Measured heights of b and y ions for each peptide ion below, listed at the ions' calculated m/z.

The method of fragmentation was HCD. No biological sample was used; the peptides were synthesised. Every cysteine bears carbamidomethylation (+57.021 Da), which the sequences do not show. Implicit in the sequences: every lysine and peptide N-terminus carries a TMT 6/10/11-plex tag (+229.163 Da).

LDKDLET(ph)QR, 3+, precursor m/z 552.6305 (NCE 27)
303.178;1000 <y2>
465.787;590 <b4^2+>
586.850;300 <b6^2+>
175.119;210 <y1>
458.281;170 <b2>
599.805;90 <y7^2+>
726.318;70 <y5>
522.329;50 <b5^2+>
677.357;40 <b7^2+>
343.254;30 <b1>
408.273;30 <b3^2+>
741.386;20 <b8^2+>

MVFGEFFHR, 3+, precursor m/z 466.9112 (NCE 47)
361.211;1000 <b1>
460.279;590 <b2>
175.119;510 <y1>
312.178;240 <y2>
459.246;200 <y3>
607.348;170 <b3>
664.369;130 <b4>
606.315;120 <y4>
156.593;50 <y2^2+>
793.412;50 <b5>
792.379;40 <y6>
735.357;30 <y5>
230.127;20 <y3^2+>

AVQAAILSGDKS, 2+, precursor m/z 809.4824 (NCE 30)
463.308;1000 <y2>
528.334;560 <b3>
670.409;380 <b5>
599.371;370 <b4>
783.493;310 <b6>
722.388;270 <y5>
835.472;260 <y6>
756.961;230 <b11^2+>
635.356;180 <y4>
1090.631;150 <y9>
896.577;130 <b7>
1155.657;130 <b10>
1019.593;120 <y8>
948.556;110 <y7>
578.335;50 <y3>
983.609;50 <b8>

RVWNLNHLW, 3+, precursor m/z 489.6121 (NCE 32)
506.798;1000 <b6^2+>
575.328;680 <b7^2+>
1012.589;400 <b6>
205.097;130 <y1>
449.777;70 <b5^2+>
318.181;60 <y2>
631.870;50 <b8^2+>
393.235;30 <b4^2+>
898.546;30 <b5>
785.462;20 <b4>
1149.648;10 <b7>

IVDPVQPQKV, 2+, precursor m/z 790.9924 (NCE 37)
557.350;1000 <b3>
700.456;740 <y4>
343.254;430 <b1>
1024.635;410 <y7>
442.323;230 <b2>
881.529;190 <b6>
475.344;120 <y2>
753.471;120 <b5>
828.514;100 <y5>
1238.731;70 <y9>
654.402;60 <b4>
732.453;60 <b9^2+>
1139.662;60 <y8>
603.403;40 <y3>
927.582;20 <y6>
1106.641;20 <b8>

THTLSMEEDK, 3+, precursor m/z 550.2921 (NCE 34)
385.224;1000 <b5^2+>
285.166;906 <b3^2+>
376.276;781 <y1>
491.303;547 <y2>
620.345;531 <y3>
749.388;391 <y4>
468.277;359 <b2>
341.708;266 <b4^2+>
569.324;266 <b3>
234.642;234 <b2^2+>
967.460;234 <y6>
880.428;141 <y5>
515.265;125 <b7^2+>
769.441;125 <b5>
682.409;109 <b4>
331.218;94 <b1>
450.744;62 <b6^2+>
246.155;47 <y2^2+>
440.718;16 <y5^2+>
579.787;16 <b8^2+>
900.481;16 <b6>
1080.544;16 <y7>

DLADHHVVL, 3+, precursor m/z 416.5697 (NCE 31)
459.735;1000 <b6^2+>
781.404;590 <b5>
509.269;350 <b7^2+>
132.102;240 <y1>
644.345;230 <b4>
345.197;190 <b1>
458.281;110 <b2>
231.170;90 <y2>
391.206;50 <b5^2+>
529.318;40 <b3>
558.804;40 <b8^2+>

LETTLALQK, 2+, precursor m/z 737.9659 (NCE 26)
688.456;1000 <y4>
472.297;900 <b2>
376.276;840 <y1>
1132.677;840 <y8>
787.476;830 <b5>
504.334;820 <y2>
858.513;810 <b6>
343.254;780 <b1>
1003.635;780 <y7>
617.418;720 <y3>
971.597;640 <b7>
674.392;530 <b4>
801.540;470 <y5>
1099.656;460 <b8>
573.345;410 <b3>
902.587;360 <y6>

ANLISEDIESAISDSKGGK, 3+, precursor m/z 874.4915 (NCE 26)
467.808;1000 <y5^2+>
972.520;520 <b7>
641.418;470 <b4>
528.334;390 <b3>
1136.668;330 <y7>
825.477;270 <y12^2+>
991.028;260 <y15^2+>
415.250;240 <b2>
490.319;240 <y3>
704.414;200 <y10^2+>
301.207;190 <b1>
568.837;190 <y7^2+>
934.609;170 <y5>
376.276;150 <y1>
857.493;140 <b6>
1047.570;140 <y16^2+>
625.379;120 <y8^2+>
1214.647;120 <b9>
728.450;110 <b5>
1085.604;110 <b8>
1249.752;110 <y8>
1687.859;110 <b14>
1049.635;90 <y6>
660.898;80 <y9^2+>
882.991;80 <y13^2+>
947.512;80 <y14^2+>
1407.821;80 <y10>
424.292;70 <y4^2+>
525.321;70 <y6^2+>
768.935;70 <y11^2+>
1372.716;70 <b11>
433.297;60 <y2>
1066.578;60 <b16^2+>
847.577;50 <y4>
1161.134;50 <y18^2+>
1301.679;50 <b10>
1320.789;50 <y9>
1485.800;50 <b12>
1536.863;50 <y11>
1104.112;40 <y17^2+>
1095.089;30 <b17^2+>
1764.974;20 <y13>

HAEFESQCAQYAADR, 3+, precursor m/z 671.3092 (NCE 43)
567.309;1000 <b3>
367.229;630 <b1>
175.119;580 <y1>
438.266;450 <b2>
284.158;360 <b3^2+>
595.283;320 <y5>
714.377;290 <b4>
432.220;270 <y4>
794.379;220 <y7>
357.692;200 <b4^2+>
843.420;200 <b5>
954.410;140 <y8>
723.342;130 <y6>
361.183;120 <y3>
422.214;120 <b5^2+>
219.637;70 <b2^2+>
290.146;70 <y2>
930.452;70 <b6>
184.118;50 <b1^2+>
465.730;40 <b6^2+>
1058.510;20 <b7>
1082.468;20 <y9>
1169.500;20 <y10>